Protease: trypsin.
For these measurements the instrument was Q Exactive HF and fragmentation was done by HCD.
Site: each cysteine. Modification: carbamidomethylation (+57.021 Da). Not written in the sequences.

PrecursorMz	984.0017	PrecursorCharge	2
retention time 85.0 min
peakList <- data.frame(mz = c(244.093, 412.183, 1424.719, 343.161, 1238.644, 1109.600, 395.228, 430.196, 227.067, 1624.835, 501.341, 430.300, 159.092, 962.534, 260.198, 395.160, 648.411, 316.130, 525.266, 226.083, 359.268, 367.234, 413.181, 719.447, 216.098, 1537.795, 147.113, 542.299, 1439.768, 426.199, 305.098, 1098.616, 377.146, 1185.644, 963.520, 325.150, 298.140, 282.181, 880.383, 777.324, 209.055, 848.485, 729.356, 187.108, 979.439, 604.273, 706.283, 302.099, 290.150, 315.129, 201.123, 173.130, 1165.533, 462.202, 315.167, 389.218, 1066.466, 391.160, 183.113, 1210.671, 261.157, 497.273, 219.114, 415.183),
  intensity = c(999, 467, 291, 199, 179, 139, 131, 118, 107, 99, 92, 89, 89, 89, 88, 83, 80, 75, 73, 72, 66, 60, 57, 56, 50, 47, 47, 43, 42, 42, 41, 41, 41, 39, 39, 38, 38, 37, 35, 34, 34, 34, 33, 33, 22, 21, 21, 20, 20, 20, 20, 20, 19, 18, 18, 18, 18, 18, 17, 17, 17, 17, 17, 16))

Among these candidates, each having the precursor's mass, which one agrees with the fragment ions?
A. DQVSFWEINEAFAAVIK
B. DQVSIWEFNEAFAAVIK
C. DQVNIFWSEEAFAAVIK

It's B: DQVSIWEFNEAFAAVIK. Matched ions (b and y): 14 for A, 18 for B and 11 for C.

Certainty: very high, 99%
Peak identities:
147.113 y1
260.198 y2
359.268 y3
430.300 y4
501.341 y5
648.411 y6
719.447 y7
848.485 y8
962.534 y9
1109.600 y10
1238.644 y11
1424.719 y12
1537.795 y13
1624.835 y14
244.093 b2
343.161 b3
430.196 b4
729.356 b6
226.083 b2-H2O
227.067 b2-NH3
325.150 b3-H2O
412.183 b4-H2O
525.266 b5-H2O
216.098 a2
315.167 a3
173.130 internal-SI-CO
183.113 internal-SI-H2O
187.108 internal-VS
201.123 internal-SI
219.114 internal-AF
290.150 internal-AFA
315.129 internal-NEA
316.130 internal-WE
389.218 internal-FAAV
391.160 internal-EFN
462.202 internal-FNEA
159.092 imm(W)